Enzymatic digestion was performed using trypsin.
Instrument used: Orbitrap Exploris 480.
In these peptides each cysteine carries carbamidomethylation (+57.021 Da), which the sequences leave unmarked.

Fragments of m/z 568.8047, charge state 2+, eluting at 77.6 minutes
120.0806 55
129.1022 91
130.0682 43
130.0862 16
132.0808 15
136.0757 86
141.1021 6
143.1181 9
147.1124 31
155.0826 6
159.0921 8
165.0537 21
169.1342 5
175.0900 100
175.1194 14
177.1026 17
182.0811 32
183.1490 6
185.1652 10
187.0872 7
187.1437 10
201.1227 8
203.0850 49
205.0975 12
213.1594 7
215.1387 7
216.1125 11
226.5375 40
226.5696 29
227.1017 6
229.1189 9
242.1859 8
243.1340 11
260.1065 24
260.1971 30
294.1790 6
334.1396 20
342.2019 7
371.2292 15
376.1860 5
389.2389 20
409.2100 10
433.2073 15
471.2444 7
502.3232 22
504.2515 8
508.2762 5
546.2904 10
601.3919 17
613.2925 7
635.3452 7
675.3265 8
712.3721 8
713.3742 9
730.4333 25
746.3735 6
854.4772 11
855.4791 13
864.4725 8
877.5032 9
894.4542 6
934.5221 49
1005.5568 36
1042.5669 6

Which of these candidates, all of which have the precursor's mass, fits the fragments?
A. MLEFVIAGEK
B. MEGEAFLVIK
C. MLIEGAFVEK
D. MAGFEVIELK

Candidate D.

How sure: almost certain
Peaks accounted for:
ion	m/z
F immonium	120.08
y1-H2O+	129.10
y1-NH3+	130.09
y1+	147.11
a2+	175.09
internal GF-CO	177.10
internal VI-CO	185.17
internal EV-CO	201.12
b2+	203.09
internal GF	205.10
internal VI	213.16
internal IE-CO	215.14
internal EV	229.12
y2-H2O+	242.19
internal IE	243.13
b3+	260.11
y2+	260.20
internal GFE	334.14
internal EVI	342.20
y3-H2O+	371.23
internal FEV	376.19
y3+	389.24
internal GFEV	433.21
internal EVIE	471.24
y4+	502.32
y5+	601.39
y6+	730.43
y7+	877.50
y8+	934.52
y9+	1005.56